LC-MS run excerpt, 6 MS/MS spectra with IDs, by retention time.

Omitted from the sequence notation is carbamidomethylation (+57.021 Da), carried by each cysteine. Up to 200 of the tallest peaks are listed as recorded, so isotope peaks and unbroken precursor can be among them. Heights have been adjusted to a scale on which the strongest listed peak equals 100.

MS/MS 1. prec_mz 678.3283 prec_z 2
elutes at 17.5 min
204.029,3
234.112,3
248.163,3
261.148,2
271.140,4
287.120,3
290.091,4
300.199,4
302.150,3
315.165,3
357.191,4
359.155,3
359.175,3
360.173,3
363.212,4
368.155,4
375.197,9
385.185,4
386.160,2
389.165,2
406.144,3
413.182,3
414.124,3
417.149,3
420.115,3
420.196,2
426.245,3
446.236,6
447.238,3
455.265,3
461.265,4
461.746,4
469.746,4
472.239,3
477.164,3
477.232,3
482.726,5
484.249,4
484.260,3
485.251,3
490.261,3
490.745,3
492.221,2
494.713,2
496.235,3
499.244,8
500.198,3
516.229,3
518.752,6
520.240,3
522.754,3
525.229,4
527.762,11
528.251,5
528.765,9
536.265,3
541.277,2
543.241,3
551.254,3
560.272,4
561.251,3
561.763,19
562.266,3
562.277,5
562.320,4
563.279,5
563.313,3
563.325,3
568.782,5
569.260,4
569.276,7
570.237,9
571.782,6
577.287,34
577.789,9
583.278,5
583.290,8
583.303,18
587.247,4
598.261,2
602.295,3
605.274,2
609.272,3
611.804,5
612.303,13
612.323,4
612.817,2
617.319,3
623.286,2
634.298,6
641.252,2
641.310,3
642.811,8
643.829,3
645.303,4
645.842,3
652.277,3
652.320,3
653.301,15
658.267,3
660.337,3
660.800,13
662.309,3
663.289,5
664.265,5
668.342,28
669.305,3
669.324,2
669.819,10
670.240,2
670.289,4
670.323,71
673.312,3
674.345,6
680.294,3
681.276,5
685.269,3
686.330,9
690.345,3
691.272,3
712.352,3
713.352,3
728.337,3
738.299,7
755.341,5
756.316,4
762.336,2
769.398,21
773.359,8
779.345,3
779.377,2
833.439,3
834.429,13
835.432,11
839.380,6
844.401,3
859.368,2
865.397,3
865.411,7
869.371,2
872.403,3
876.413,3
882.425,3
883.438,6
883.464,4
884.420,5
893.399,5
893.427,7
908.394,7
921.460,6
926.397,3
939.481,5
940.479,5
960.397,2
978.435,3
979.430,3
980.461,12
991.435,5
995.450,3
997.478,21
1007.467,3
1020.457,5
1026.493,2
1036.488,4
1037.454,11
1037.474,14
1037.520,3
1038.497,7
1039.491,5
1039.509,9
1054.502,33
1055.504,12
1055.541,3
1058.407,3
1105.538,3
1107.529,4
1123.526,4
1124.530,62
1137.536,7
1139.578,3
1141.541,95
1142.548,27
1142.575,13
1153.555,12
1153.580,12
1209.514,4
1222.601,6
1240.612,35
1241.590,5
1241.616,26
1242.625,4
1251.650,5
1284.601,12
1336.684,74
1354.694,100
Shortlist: {"AMVGNNVSHANNK": "confident"}
Fragment ions: 375.197: y3 | 446.236: y4 | 583.290: y5 | 670.323: y6 | 769.398: y7 | 883.438: y8 | 997.478: y9 | 499.244: y9²⁺ | 1054.502: y10 | 527.762: y10²⁺ | 1153.580: y11 | 577.287: y11²⁺ | 1284.601: y12 | 642.811: y12²⁺ | 302.150: b3 | 359.175: b4 | 686.330: b7 | 773.359: b8 | 605.274: b12²⁺ | 357.191: y3-H2O | 652.320: y6-H2O | 653.301: y6-NH3 | 980.461: y9-NH3 | 1036.488: y10-H2O | 1037.474: y10-NH3 | 518.752: y10-H2O²⁺ | 568.782: y11-NH3²⁺ | 634.298: y12-NH3²⁺ | 569.260: b6-H2O | 570.237: b6-NH3 | 669.305: b7-NH3 | 755.341: b8-H2O | 893.399: b9-NH3 | 482.726: b10-NH3²⁺ | 669.324: prec-H2O²⁺ | 669.819: prec-NH3²⁺ | 271.140: int VGN | 385.185: int VGNN | 447.238: y4 M+1 | 577.789: y11²⁺ M+1 | 1055.504: y10 M+1

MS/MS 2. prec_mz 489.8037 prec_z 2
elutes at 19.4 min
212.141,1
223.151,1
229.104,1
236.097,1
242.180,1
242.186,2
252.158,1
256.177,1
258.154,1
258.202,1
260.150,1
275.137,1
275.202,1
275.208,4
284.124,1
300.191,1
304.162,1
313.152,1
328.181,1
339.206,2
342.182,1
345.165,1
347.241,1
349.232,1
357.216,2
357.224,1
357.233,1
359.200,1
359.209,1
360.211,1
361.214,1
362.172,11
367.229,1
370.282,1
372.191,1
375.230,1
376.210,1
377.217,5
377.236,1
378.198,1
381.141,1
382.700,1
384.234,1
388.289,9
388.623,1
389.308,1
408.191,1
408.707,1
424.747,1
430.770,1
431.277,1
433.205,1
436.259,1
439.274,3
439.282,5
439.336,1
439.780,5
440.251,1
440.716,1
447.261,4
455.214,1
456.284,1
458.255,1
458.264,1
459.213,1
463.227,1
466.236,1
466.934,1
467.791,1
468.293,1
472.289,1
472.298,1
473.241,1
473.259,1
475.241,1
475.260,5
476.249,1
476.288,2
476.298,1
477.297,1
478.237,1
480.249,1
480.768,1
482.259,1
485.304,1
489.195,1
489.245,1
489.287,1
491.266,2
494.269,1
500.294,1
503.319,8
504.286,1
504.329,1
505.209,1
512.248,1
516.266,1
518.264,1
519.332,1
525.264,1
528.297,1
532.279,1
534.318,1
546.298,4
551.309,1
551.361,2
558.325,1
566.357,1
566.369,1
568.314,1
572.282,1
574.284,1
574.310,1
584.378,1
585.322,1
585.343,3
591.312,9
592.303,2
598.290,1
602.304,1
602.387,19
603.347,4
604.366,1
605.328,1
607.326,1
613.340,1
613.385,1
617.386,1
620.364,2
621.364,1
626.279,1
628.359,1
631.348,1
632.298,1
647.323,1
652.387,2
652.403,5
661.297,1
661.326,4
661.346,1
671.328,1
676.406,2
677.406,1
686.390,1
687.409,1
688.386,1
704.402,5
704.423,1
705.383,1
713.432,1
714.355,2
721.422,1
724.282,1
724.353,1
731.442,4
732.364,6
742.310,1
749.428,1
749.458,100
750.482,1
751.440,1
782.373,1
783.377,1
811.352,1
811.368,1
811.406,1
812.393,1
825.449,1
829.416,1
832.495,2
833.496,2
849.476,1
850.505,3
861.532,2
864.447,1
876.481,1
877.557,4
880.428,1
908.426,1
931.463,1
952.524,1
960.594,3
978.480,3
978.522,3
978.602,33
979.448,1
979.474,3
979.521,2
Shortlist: {"TKFVDIKK": "confident"}
Fragment ions: 275.208: y2 | 388.289: y3 | 503.319: y4 | 602.387: y5 | 749.458: y6 | 375.230: y6²⁺ | 877.557: y7 | 439.282: y7²⁺ | 377.217: b3 | 476.288: b4 | 591.312: b5 | 704.402: b6 | 832.495: b7 | 370.282: y3-H2O | 485.304: y4-H2O | 584.378: y5-H2O | 731.442: y6-H2O | 430.770: y7-NH3²⁺ | 212.141: b2-H2O | 359.209: b3-H2O | 574.284: b5-NH3 | 686.390: b6-H2O | 676.406: a6 | 978.602: prec | 242.186: int IK | 357.216: int DIK | 362.172: int FVD | 456.284: int VDIK | 439.780: y7²⁺ M+1 | 677.406: a6 M+1 | 833.496: b7 M+1

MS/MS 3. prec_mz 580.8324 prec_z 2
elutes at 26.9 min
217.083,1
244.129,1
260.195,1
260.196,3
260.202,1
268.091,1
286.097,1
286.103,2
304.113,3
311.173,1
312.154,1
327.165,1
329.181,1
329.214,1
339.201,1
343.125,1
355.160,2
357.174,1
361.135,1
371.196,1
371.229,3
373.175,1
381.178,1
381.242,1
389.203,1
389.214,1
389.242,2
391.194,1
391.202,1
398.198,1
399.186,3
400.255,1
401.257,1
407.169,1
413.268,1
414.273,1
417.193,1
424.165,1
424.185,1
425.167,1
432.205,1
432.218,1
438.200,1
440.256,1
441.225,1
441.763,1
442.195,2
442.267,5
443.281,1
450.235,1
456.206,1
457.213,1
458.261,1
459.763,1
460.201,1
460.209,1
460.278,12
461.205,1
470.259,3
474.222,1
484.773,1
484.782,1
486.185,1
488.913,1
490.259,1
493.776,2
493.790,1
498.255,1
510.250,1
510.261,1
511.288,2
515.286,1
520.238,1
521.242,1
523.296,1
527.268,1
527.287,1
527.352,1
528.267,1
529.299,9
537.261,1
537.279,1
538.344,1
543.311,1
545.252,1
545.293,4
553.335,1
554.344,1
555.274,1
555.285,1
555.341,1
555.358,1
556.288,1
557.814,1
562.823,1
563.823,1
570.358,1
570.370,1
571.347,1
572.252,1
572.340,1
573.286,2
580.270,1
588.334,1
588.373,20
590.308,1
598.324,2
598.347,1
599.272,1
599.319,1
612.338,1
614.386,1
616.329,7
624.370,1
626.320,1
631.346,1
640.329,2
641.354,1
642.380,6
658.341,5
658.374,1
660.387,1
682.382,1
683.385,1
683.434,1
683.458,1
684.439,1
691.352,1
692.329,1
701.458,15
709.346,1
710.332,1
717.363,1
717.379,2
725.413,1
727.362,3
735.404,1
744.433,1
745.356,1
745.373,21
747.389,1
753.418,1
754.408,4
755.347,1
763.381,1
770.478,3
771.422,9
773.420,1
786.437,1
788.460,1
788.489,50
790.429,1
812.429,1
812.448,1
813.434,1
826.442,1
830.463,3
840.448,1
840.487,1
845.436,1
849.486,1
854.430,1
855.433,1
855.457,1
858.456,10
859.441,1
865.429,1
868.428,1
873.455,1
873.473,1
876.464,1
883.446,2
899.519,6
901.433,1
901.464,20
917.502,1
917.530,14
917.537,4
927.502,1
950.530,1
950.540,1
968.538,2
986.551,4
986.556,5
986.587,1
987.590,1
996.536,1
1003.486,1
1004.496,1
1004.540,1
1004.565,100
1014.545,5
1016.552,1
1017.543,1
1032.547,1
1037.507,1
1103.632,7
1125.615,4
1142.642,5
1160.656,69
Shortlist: {"GVSESLKAEIK": "confident"}
Fragment ions: 260.196: y2 | 389.242: y3 | 460.278: y4 | 588.373: y5 | 701.458: y6 | 788.489: y7 | 917.530: y8 | 1004.565: y9 | 1103.632: y10 | 244.129: b3 | 373.175: b4 | 460.201: b5 | 573.286: b6 | 901.464: b9 | 1014.545: b10 | 371.229: y3-H2O | 442.267: y4-H2O | 570.358: y5-H2O | 571.347: y5-NH3 | 770.478: y7-H2O | 899.519: y8-H2O | 986.551: y9-H2O | 493.776: y9-H2O²⁺ | 543.311: y10-H2O²⁺ | 355.160: b4-H2O | 442.195: b5-H2O | 555.274: b6-H2O | 754.408: b8-H2O | 883.446: b9-H2O | 996.536: b10-H2O | 545.293: a6 | 873.473: a9 | 1160.656: prec | 217.083: int SE | 286.103: int SES-H2O | 304.113: int SES | 311.173: int KAE-H2O | 329.181: int KAE | 400.255: int SLKA | 458.261: int ESLK | 401.257: int SLKA M+1 | 461.205: b5 M+1

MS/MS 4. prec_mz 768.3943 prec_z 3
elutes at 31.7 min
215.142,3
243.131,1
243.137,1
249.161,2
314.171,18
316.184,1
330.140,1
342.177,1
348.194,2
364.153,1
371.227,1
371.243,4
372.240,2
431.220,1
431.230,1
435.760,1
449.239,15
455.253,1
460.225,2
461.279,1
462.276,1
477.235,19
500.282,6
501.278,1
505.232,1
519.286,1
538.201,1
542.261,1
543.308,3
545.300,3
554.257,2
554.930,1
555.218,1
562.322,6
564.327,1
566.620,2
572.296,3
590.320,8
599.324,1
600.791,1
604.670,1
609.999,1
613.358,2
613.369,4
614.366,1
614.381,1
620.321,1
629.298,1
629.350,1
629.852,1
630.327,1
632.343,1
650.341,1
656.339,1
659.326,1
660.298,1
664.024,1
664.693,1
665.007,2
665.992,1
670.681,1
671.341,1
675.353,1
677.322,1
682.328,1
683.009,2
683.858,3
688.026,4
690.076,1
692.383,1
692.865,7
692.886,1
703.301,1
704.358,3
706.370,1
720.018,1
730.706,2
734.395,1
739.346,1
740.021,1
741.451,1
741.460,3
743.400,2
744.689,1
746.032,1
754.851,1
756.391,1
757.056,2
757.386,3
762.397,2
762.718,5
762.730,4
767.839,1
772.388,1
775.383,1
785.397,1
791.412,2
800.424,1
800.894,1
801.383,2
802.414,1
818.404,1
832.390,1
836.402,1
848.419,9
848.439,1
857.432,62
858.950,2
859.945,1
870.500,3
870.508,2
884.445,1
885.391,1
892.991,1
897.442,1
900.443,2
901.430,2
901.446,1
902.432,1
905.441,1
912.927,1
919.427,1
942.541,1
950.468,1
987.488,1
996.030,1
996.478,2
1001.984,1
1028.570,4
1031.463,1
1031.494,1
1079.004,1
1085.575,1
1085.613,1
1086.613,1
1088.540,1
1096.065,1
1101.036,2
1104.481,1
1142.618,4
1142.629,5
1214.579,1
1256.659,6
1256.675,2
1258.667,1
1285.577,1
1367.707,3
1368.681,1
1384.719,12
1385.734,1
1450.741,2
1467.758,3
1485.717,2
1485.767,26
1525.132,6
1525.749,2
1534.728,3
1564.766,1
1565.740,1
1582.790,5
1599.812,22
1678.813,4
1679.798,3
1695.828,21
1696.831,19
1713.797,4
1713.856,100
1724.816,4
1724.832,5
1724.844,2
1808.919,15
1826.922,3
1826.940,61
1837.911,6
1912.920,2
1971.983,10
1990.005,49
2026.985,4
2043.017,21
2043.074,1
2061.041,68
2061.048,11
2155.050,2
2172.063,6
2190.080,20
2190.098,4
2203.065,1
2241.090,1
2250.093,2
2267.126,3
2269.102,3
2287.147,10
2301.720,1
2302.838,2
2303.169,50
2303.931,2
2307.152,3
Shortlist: {"LEAYINNTQNGGSAEKLEPVR": "confident"}
Fragment ions: 371.243: y3 | 500.282: y4 | 613.369: y5 | 741.460: y6 | 870.508: y7 | 435.760: y7²⁺ | 1028.570: y9 | 543.308: y10²⁺ | 1142.618: y11 | 1256.659: y12 | 1384.719: y13 | 692.865: y13²⁺ | 1485.767: y14 | 1599.812: y15 | 1713.856: y16 | 857.432: y16²⁺ | 1826.940: y17 | 1990.005: y18 | 2061.041: y19 | 2190.080: y20 | 243.131: b2 | 314.171: b3 | 477.235: b4 | 590.320: b5 | 704.358: b6 | 818.404: b7 | 462.276: y8-H2O²⁺ | 620.321: y12-NH3²⁺ | 1367.707: y13-NH3 | 683.858: y13-H2O²⁺ | 1467.758: y14-H2O | 1582.790: y15-NH3 | 791.412: y15-H2O²⁺ | 1695.828: y16-H2O | 848.419: y16-H2O²⁺ | 1808.919: y17-H2O | 1971.983: y18-H2O | 2043.017: y19-H2O | 2172.063: y20-H2O | 801.383: b7-NH3 | 215.142: a2 | 449.239: a4 | 562.322: a5 | 762.397: prec-H2O³⁺ | 762.718: prec-NH3³⁺ | 2303.169: prec | 330.140: int NNT | 342.177: int INN | 348.194: int AYI | 364.153: int EAY | 371.227: int EKL | 762.730: prec-H2O³⁺ M+1 | 1696.831: y16-H2O M+1

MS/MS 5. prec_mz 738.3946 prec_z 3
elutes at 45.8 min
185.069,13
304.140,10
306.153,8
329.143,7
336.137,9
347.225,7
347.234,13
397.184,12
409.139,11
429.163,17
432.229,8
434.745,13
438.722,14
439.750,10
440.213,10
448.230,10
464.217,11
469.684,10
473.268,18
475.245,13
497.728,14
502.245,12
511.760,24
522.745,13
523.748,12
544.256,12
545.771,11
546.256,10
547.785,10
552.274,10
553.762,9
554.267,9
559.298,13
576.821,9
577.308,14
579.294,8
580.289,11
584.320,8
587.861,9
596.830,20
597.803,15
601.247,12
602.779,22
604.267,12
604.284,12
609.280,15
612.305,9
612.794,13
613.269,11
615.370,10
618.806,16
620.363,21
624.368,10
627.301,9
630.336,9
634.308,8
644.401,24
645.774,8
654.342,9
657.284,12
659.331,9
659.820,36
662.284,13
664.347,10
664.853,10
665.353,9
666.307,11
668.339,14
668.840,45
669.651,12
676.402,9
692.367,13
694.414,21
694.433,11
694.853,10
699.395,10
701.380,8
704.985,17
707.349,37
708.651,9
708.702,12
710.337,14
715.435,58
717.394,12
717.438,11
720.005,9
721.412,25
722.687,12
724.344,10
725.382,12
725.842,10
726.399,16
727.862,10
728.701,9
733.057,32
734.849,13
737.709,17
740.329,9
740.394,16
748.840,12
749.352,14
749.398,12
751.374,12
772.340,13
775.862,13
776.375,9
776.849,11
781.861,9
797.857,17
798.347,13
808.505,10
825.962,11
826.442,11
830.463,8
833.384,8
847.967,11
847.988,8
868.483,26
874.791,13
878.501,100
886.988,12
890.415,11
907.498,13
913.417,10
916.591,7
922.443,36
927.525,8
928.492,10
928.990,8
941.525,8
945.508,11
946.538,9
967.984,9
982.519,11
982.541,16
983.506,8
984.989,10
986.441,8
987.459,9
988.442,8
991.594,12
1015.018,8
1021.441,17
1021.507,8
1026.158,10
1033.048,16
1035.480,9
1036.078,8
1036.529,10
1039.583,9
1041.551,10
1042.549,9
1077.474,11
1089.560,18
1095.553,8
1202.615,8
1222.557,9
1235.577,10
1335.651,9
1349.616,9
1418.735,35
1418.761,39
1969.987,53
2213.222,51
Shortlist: {"VNDHLQTNVSNIYAIGDVIK": "probable"}
Fragment ions: 644.401: y6 | 715.435: y7 | 878.501: y8 | 439.750: y8²⁺ | 991.594: y9 | 596.830: y11²⁺ | 329.143: b3 | 579.294: b5 | 707.349: b6 | 922.443: b8 | 1021.507: b9 | 1335.651: b12 | 668.339: b12²⁺ | 502.245: b9-H2O²⁺ | 545.771: b10-H2O²⁺ | 546.256: b10-NH3²⁺ | 659.331: b12-H2O²⁺ | 659.820: b12-NH3²⁺ | 776.375: b14-H2O²⁺

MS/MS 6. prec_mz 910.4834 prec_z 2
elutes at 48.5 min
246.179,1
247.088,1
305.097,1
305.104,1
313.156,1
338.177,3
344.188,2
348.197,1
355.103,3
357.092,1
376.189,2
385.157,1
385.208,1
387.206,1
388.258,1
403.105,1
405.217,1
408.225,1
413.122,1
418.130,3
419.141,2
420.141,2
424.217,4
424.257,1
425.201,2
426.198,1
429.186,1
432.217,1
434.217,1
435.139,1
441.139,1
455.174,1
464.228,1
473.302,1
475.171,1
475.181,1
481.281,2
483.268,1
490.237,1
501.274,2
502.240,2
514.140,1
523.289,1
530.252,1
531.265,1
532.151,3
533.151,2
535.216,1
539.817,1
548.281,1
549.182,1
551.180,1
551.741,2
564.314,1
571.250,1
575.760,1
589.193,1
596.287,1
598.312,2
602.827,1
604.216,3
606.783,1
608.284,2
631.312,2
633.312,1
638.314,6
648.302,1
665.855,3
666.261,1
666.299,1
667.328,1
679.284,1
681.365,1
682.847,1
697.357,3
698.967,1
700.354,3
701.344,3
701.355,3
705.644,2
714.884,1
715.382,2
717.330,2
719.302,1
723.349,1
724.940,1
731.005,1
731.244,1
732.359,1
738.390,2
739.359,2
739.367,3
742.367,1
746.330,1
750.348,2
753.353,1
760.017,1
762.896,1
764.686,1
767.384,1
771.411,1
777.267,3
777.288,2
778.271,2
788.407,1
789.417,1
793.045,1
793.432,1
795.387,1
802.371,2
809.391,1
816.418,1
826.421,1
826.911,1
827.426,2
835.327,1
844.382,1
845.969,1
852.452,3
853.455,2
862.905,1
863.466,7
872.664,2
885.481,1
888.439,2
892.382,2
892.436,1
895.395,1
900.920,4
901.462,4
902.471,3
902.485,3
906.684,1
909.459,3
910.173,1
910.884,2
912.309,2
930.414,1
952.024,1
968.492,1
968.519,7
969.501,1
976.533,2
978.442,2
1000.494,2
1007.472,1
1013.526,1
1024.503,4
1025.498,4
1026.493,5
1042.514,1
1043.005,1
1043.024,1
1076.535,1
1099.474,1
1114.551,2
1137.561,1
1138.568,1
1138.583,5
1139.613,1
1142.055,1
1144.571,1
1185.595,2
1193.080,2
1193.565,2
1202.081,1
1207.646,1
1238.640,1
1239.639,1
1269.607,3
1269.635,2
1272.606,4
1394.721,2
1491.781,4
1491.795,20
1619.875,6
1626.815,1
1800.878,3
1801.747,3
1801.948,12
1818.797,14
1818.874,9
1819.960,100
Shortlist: {"EAKPGVDFLPLTVDYR": "probable"}
Fragment ions: 338.177: y2 | 863.466: y7 | 976.533: y8 | 1238.640: y10 | 1394.721: y12 | 1491.781: y13 | 1619.875: y14 | 845.969: y15²⁺ | 697.357: b7 | 408.225: b4-H2O | 564.314: b6-H2O | 826.421: b8-H2O | 901.462: prec-H2O²⁺ | 1819.960: prec | 1239.639: y10 M+1
Probable second peptide in the scan: MNDGMMLDGLTDVYNK [z=2] - 424.217: y3 | 523.289: y4 | 549.182: b5 | 638.314: y5 | 739.359: y6 | 909.459: y8

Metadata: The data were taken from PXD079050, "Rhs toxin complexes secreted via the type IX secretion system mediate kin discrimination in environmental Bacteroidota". Source species: Chryseobacterium nematophagum. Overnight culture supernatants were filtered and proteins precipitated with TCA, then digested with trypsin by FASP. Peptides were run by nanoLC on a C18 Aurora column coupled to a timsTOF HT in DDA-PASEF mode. Sample conditions: material: culture supernatant (secreted proteins); genotype: wild type; time: overnight culture; extract: TCA precipitation. Digested with trypsin. Recorded on timsTOF HT.